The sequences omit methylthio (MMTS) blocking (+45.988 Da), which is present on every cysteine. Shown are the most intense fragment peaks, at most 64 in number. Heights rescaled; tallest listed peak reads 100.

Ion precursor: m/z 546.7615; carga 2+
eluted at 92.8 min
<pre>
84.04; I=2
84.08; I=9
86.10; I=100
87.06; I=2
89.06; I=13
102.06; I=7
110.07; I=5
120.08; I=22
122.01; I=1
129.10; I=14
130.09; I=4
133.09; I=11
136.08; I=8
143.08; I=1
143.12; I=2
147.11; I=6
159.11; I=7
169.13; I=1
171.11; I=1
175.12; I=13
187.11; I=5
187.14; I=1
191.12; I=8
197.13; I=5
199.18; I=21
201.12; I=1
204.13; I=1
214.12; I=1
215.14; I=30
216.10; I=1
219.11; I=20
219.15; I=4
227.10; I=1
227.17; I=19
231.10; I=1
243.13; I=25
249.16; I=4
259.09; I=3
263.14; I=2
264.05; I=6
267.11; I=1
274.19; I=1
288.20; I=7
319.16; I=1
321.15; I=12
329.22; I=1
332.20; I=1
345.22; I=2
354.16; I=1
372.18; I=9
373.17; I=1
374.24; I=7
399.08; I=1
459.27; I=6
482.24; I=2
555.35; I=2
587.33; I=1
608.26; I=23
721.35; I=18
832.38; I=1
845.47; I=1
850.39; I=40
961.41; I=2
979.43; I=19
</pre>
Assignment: IEEICNAVR, 0.99
Modified residues: only the fixed ones
Chemical formula: C44H77N13O15S2
Precursor error: -1.7 ppm
Intensity explained: 57%
Protein: RNA-binding protein MRN1 (MRN1, Q08925)
Residues: 444-452
Residues whose order the peaks leave open: none
Fragment ions:
E-H2O immonium	84.04
L/I immonium	86.10
N immonium	87.06
E immonium	102.06
AV-CO internal	143.12
AV internal	171.11
y1	175.12
a2	215.14
EE-CO internal	231.10
b2	243.13
EE internal	259.09
CN internal	264.05
y2	274.19
y3	345.22
b3-H2O	354.16
b3	372.18
y4	459.27
y5	608.26
y6	721.35
y7-H2O	832.38
y7	850.39
y8-H2O	961.41
y8	979.43

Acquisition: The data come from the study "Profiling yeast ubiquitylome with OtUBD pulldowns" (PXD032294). This one is from Saccharomyces cerevisiae. Sample details: material: whole cell lysate, affinity pulldown eluate; medium: YPD; time: mid-exponential phase. Proteolytic enzyme: trypsin. Spectrometer: Q Exactive.